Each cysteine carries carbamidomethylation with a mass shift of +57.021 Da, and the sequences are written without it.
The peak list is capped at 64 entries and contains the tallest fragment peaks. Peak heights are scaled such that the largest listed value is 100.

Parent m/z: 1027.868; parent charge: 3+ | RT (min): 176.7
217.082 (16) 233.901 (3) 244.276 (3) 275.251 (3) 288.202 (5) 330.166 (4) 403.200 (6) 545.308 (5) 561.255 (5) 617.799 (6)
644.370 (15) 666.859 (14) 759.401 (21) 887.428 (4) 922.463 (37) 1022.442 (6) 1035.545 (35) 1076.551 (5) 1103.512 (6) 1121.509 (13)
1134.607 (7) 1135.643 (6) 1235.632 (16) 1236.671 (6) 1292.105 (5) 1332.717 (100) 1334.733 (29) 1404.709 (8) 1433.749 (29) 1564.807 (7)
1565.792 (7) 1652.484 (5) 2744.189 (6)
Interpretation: SELSSNFEQVILGLMTPTVLYDVQELR 99%
PTMs: none; Elemental formula: C137H221N33O45S; Calculated monoisotopic mass: 3080.5740 Da; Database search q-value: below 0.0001; From protein: Annexin A4 (Anxa4, P97429); Location: 70-96; Species: Mus musculus; Precursor neutral mass: 3080.582 Da; Order taken from the database: S1-E2, S4-Q9, I11-G13, P17-T18, Q24-E25, L26-R27
Interpreted peaks: 217.082 is b2, 288.202 is y2, 330.166 is b3, 403.200 is internal-GLMT, 545.308 is y4, 644.370 is y5, 666.859 is y11^2+, 759.401 is y6, 922.463 is y7, 1022.442 is b9, 1035.545 is y8, 1103.512 is b10-H2O, 1121.509 is b10, 1134.607 is y9, 1332.717 is y11, 1404.709 is b13, 1433.749 is y12, 1564.807 is y13

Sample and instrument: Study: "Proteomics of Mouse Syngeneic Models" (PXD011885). Species of origin: Mus musculus. Sample details: strain: MC38; tumor type: colorectal cancer; extract: membrane-enriched fraction. The digest was prepared with trypsin. The instrument was Q Exactive, and the fragmentation method was HCD.